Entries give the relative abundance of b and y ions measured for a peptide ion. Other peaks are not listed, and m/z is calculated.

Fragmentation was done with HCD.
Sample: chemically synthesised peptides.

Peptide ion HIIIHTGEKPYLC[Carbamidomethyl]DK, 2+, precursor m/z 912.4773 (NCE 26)
(251.15, 666) (b2)
(364.23, 500) (b3)
(477.32, 666) (b4)
(535.25, 166) (y4)
(614.38, 166) (b5)
(787.41, 999) (y13^2)
(795.37, 500) (y6)
(839.42, 833) (b14^2)
(843.95, 333) (y14^2)
(901.49, 166) (b8)
(1029.58, 166) (b9)
(1109.53, 166) (y9)
(1210.58, 500) (y10)
(1347.64, 666) (y11)
(1460.72, 333) (y12)
(1573.80, 500) (y13)

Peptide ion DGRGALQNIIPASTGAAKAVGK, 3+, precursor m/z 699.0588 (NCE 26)
(147.11, 30) (y1)
(204.13, 50) (y2)
(349.68, 30) (b7^2)
(374.24, 10) (y4)
(406.70, 480) (b8^2)
(445.26, 50) (y10^2)
(463.25, 729) (b9^2)
(480.78, 10) (y11^2)
(502.33, 20) (y5)
(519.79, 140) (b10^2)
(529.30, 899) (y12^2)
(568.31, 10) (b11^2)
(570.30, 30) (b6)
(573.37, 30) (y6)
(585.85, 120) (y13^2)
(644.41, 20) (y7)
(701.43, 70) (y8)
(802.48, 40) (y9)
(812.40, 350) (b8)
(855.50, 20) (y18^2)
(889.51, 80) (y10)
(925.48, 410) (b9)
(946.52, 20) (b20^2)
(960.55, 30) (y11)
(1038.57, 340) (b10)
(1057.60, 999) (y12)
(1170.68, 60) (y13)

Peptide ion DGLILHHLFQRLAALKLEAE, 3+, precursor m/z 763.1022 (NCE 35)
(148.06, 400) (y1)
(173.06, 50) (b2)
(219.10, 360) (y2)
(286.14, 999) (b3)
(348.14, 50) (y3)
(399.22, 380) (b4)
(461.22, 50) (y4)
(512.31, 80) (b5)
(557.33, 20) (y10^2)
(589.32, 150) (y5)
(621.36, 90) (y11^2)
(649.37, 170) (b6)
(665.87, 90) (b11^2)
(694.90, 60) (y12^2)
(702.40, 60) (y6)
(722.41, 40) (b12^2)
(751.44, 130) (y13^2)
(757.93, 190) (b13^2)
(773.44, 60) (y7)
(786.43, 130) (b7)
(793.45, 509) (b14^2)
(819.97, 400) (y14^2)
(844.48, 30) (y8)
(849.99, 490) (b15^2)
(888.50, 320) (y15^2)
(899.51, 70) (b8)
(914.04, 310) (b16^2)
(945.04, 190) (y16^2)
(970.58, 90) (b17^2)
(1001.58, 80) (y17^2)
(1035.10, 60) (b18^2)
(1046.58, 30) (b9)
(1388.79, 20) (y12)

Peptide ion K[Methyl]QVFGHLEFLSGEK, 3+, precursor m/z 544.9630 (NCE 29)
(147.11, 200) (y1)
(333.18, 80) (y3)
(356.20, 999) (b6^2)
(370.24, 20) (b3)
(412.74, 350) (b7^2)
(420.21, 190) (y4)
(461.75, 60) (y8^2)
(477.26, 649) (b8^2)
(517.31, 60) (b4)
(530.28, 100) (y9^2)
(533.29, 220) (y5)
(550.80, 490) (b9^2)
(558.79, 60) (y10^2)
(574.33, 330) (b5)
(607.34, 180) (b10^2)
(632.32, 80) (y11^2)
(650.86, 80) (b11^2)
(679.37, 100) (b12^2)
(680.36, 579) (y6)
(681.86, 130) (y12^2)
(711.39, 579) (b6)
(743.89, 160) (b13^2)
(745.89, 90) (y13^2)
(809.40, 829) (y7)
(824.48, 20) (b7)
(922.49, 490) (y8)
(953.52, 30) (b8)

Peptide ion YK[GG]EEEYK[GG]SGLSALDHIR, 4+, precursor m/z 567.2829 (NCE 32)
(136.07, 989) (Y immonium)
(175.12, 210) (y1)
(213.13, 140) (y3^2)
(270.65, 90) (y4^2)
(288.20, 190) (y2)
(327.19, 160) (y5^2)
(362.71, 150) (y6^2)
(400.18, 40) (b7^3)
(406.22, 549) (y7^2)
(425.26, 659) (y3)
(437.58, 100) (y11^3)
(462.77, 170) (y8^2)
(491.28, 360) (y9^2)
(491.93, 110) (y12^3)
(534.79, 999) (y10^2)
(540.29, 979) (y4)
(599.77, 50) (b7^2)
(643.29, 30) (b8^2)
(653.37, 749) (y5)
(655.86, 240) (y11^2)
(664.29, 160) (b4)
(701.69, 30) (y16^3)
(724.41, 549) (y6)
(737.39, 60) (y12^2)
(771.86, 30) (b11^2)
(793.34, 340) (b5)
(811.44, 999) (y7)
(924.53, 70) (y8)
(930.96, 30) (y15^2)
(956.40, 290) (b6)
(981.55, 140) (y9)
(1068.58, 170) (y10)

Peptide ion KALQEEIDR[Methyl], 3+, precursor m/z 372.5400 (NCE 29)
(189.13, 839) (y1)
(200.14, 90) (b2)
(209.13, 30) (y3^2)
(304.16, 909) (y2)
(313.22, 320) (b3)
(417.25, 999) (y3)
(441.28, 100) (b4)
(546.29, 380) (y4)
(570.32, 170) (b5)
(675.33, 130) (y5)
(699.37, 30) (b6)

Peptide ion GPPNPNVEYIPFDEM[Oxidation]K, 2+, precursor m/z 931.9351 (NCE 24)
(147.11, 30) (y1)
(155.08, 280) (b2)
(252.13, 60) (b3)
(294.15, 70) (y2)
(366.18, 360) (b4)
(423.19, 60) (y3)
(538.22, 50) (y4)
(577.27, 30) (b6)
(676.34, 170) (b7)
(685.29, 20) (y5)
(749.35, 140) (y12^2)
(782.34, 999) (y6)
(805.38, 70) (b8)
(806.37, 20) (y13^2)
(854.90, 130) (y14^2)
(895.42, 130) (y7)
(903.42, 160) (y15^2)
(968.45, 60) (b9)
(1058.49, 100) (y8)
(1081.53, 410) (b10)
(1187.53, 220) (y9)
(1286.60, 40) (y10)
(1400.64, 40) (y11)
(1440.68, 30) (b13)
(1497.69, 410) (y12)
(1569.72, 30) (b14)
(1611.74, 60) (y13)
(1708.79, 230) (y14)

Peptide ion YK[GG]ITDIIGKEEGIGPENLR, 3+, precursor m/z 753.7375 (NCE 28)
(136.07, 150) (Y immonium)
(175.12, 100) (y1)
(314.67, 30) (y5^2)
(402.25, 50) (y3)
(406.21, 340) (b2)
(519.29, 280) (b3)
(620.34, 40) (b4)
(621.33, 120) (y11^2)
(628.34, 260) (y5)
(638.35, 130) (b10^2)
(649.84, 230) (y12^2)
(685.36, 909) (y6)
(702.87, 150) (b11^2)
(706.38, 190) (y13^2)
(731.38, 90) (b12^2)
(735.37, 140) (b5)
(762.92, 130) (y14^2)
(787.92, 140) (b13^2)
(798.45, 160) (y7)
(816.44, 80) (b14^2)
(820.44, 170) (y15^2)
(848.45, 220) (b6)
(855.47, 470) (y8)
(870.96, 539) (y16^2)
(927.50, 999) (y17^2)
(961.54, 250) (b7)
(984.51, 320) (y9)
(986.50, 50) (b17^2)
(1018.56, 110) (b8)
(1048.57, 110) (y18^2)
(1113.55, 340) (y10)
(1241.65, 30) (y11)
(1298.67, 210) (y12)
(1411.75, 50) (y13)

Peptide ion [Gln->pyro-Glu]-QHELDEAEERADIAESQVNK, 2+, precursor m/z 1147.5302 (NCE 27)
(147.11, 90) (y1)
(249.10, 160) (b2)
(261.16, 999) (y2)
(360.22, 539) (y3)
(378.14, 480) (b3)
(488.28, 160) (y4)
(491.22, 250) (b4)
(575.31, 849) (y5)
(606.25, 989) (b5)
(703.79, 150) (b12^2)
(704.36, 270) (y6)
(735.29, 380) (b6)
(760.34, 190) (b13^2)
(775.39, 490) (y7)
(795.86, 210) (b14^2)
(806.33, 250) (b7)
(844.91, 330) (y15^2)
(860.38, 420) (b15^2)
(888.48, 619) (y8)
(902.42, 140) (y16^2)
(903.89, 220) (b16^2)
(935.37, 240) (b8)
(967.92, 679) (b17^2)
(1003.51, 160) (y9)
(1017.46, 679) (b18^2)
(1023.48, 180) (y18^2)
(1064.42, 170) (b9)
(1074.48, 619) (b19^2)
(1220.52, 160) (b10)
(1230.64, 170) (y11)
(1291.55, 140) (b11)
(1359.69, 210) (y12)
(1406.58, 759) (b12)
(1488.73, 90) (y13)
(1519.67, 420) (b13)
(1559.77, 170) (y14)
(1590.70, 220) (b14)
(1688.81, 260) (y15)
(1719.75, 470) (b15)
(1806.78, 120) (b16)
(1934.84, 100) (b17)